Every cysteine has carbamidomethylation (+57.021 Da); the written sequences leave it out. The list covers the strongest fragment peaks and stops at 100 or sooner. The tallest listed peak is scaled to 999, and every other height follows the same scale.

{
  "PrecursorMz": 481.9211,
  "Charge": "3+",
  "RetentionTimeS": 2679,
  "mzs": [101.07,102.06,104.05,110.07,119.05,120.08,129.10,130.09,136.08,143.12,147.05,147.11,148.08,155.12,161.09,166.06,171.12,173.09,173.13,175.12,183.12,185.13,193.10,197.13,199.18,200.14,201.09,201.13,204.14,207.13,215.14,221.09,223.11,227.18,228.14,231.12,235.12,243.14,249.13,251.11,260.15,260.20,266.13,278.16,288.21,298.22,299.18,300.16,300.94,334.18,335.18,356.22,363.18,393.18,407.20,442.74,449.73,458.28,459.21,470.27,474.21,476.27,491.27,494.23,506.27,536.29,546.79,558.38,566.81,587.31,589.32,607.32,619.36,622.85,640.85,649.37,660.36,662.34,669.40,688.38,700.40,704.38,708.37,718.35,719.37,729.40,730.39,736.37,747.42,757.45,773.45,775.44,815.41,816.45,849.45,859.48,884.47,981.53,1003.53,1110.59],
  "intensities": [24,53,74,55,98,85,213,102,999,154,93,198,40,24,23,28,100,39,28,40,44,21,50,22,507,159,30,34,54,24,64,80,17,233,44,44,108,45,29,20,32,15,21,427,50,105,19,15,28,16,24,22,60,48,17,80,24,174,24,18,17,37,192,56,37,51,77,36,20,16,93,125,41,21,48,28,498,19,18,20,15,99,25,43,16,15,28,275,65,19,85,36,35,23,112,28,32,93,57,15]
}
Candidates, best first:
- YGIEPHQIIDMK 0.99
Modifications: none
Theoretical neutral mass: 1442.7228 Da
Share of listed intensity explained: 42%
Bonds covered: 11 of 11
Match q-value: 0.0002
Protein match: DNA polymerase I (polA, A0AAW9K2K1)
Protein positions: 175-186
Organism: Carnobacterium maltaromaticum
Observed mass: 1442.741 Da
Residues the ladder does not order: none
Ions assigned:
- immonium Q, 101.07
- immonium E, 102.06
- immonium M, 104.05
- immonium H, 110.07
- y1-H2O, 129.10
- y1-NH3, 130.09
- immonium Y, 136.08
- y1, 147.11
- a2, 193.10
- b2, 221.09
- y2-H2O, 260.15
- y2, 278.16
- int. GIE, 300.16
- b3, 334.18
- int. PHQ, 363.18
- y3, 393.18
- y7^2, 442.74
- int. QIID, 470.27
- int. PHQI, 476.27
- y8^2, 491.27
- y4, 506.27
- y9-H2O^2, 546.79
- y5, 619.36
- y11^2, 640.85
- int. PHQIID, 704.38
- y6-H2O, 729.40
- y6-NH3, 730.39
- y6, 747.42
- y7, 884.47
- y8, 981.53
Looks chimeric with: ILEISEMK, 2+, precursor 481.77. Ions: b2 227.18, b3 356.22, y3 407.20, y4 494.23, y5 607.32, y7 849.45

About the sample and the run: Sample details: material: bacterial cells; medium: meat simulation medium; time: exponential growth phase. The sample was digested using trypsin. The peptide ions were fragmented by HCD; the mass spectrometer was Q Exactive HF-X.